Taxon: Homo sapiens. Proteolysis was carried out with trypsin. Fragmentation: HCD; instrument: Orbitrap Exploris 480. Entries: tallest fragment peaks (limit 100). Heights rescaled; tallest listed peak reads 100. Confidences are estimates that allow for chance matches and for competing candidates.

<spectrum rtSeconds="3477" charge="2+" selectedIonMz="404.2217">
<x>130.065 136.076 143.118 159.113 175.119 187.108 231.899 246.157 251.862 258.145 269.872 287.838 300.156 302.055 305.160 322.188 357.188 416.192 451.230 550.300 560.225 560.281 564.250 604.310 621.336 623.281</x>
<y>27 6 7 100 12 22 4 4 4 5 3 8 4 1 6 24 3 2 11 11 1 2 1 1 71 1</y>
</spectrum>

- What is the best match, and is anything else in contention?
  - SVAVEFR	secure, 99%

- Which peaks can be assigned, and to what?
  a2	159.11
y1	175.12
b2	187.11
b3	258.15
int AVE	300.16
y2-17	305.16
y2	322.19
y3	451.23
y4	550.30
y5-17	604.31
y5	621.34